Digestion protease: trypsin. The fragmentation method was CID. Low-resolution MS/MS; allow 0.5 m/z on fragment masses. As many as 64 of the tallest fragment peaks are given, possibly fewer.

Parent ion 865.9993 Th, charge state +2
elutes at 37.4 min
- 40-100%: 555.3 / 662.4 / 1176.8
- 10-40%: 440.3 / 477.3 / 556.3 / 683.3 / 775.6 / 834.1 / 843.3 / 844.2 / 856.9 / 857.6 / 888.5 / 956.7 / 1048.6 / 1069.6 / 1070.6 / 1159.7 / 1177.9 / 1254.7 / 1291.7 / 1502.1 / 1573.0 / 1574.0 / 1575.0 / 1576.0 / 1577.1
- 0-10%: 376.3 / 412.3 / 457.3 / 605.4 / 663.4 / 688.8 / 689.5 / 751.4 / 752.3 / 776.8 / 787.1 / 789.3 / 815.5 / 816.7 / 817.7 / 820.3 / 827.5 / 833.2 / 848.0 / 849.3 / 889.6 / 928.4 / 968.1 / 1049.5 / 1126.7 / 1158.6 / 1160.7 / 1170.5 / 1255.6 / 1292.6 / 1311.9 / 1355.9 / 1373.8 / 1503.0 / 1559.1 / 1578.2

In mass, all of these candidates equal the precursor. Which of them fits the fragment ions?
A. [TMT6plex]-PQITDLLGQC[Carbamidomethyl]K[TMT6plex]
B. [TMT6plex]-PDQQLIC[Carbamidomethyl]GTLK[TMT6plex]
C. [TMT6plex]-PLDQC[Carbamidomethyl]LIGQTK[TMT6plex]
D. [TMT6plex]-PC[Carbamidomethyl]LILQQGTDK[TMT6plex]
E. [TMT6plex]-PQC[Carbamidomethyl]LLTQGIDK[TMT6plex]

The peptide is [TMT6plex]-PLDQC[Carbamidomethyl]LIGQTK[TMT6plex] (C). b and y ion matches: 3 for A, 2 for B, 18 for C, 2 for D and 4 for E.

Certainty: 0.99
Marked peaks:
376.3  y1
412.3  a2
440.3  b2
477.3  y2
555.3  b3
556.3  b3 13C
605.4  y3
662.4  y4
663.4  y4 13C
683.3  b4
775.6  y5
815.5  a5
843.3  b5
856.9  prec-H2O++
888.5  y6
889.6  y6 13C
928.4  a6
1048.6  y7
1049.5  y7 13C
1069.6  b7
1070.6  b7 13C
1126.7  b8
1158.6  y8-H2O
1159.7  y8-NH3
1160.7  y8-NH3 13C
1176.8  y8
1177.9  y8 13C
1254.7  b9
1255.6  b9 13C
1291.7  y9
1292.6  y9 13C
1355.9  b10